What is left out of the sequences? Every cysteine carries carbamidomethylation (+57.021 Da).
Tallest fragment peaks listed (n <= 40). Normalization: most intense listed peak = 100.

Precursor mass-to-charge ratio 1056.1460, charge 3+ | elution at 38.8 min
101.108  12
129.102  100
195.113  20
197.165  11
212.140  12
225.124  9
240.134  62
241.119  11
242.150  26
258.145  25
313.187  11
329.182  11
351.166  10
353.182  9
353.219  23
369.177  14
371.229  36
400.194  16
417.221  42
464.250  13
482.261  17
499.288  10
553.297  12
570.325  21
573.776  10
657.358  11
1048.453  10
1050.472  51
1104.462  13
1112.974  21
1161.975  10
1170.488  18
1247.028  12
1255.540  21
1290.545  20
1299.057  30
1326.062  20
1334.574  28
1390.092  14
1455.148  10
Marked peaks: 417.221 (y4) | 573.776 (y10²⁺) | 1048.453 (y18²⁺) | 1112.974 (y19²⁺ +E) | 1170.488 (y20²⁺ +D) | 1255.540 (y22²⁺ +GI) | 1299.057 (y23²⁺ +S) | 1334.574 (y24²⁺ +A) | 1455.148 (y26²⁺ +LQ) | 258.145 (b2 +KE) | 371.229 (b3 +L) | 499.288 (b4 +Q) | 570.325 (b5 +A) | 657.358 (b6 +S) | 329.182 (b6²⁺) | 400.194 (y4-NH3) | 1104.462 (y19-NH3²⁺) | 1161.975 (y20-NH3²⁺) | 1247.028 (y22-NH3²⁺) | 1290.545 (y23-NH3²⁺) | 1326.062 (y24-NH3²⁺) | 1390.092 (y25-NH3²⁺) | 240.134 (b2-H2O) | 241.119 (b2-NH3) | 353.219 (b3-H2O) | 482.261 (b4-NH3) | 553.297 (b5-NH3) | 101.108 (a1) | 1050.472 (precursor-NH3³⁺) | 242.150 (int LQ) | 313.187 (int LQA)
Candidates:
- KELQASGIDEASEECMLELCRQGDRGAN (fairly confident, 90%)
PTMs: only the fixed ones
Elemental formula: C125H208N40O50S3
Error: +1.2 ppm
Explained intensity: 76%
Bonds covered: 10 of 27
Stretches of unproven order: K1-E2, G7-I8, A11-E18, L19-D24, R25-N28

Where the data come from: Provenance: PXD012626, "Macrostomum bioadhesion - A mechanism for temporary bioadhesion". The sample analysed here came from Macrostomum lignano. The sample: strain: DV1; material: tail tissue; extract: deglycosylated. Protease: Lys-N. Fragmentation was carried out by HCD, with Q Exactive as the instrument.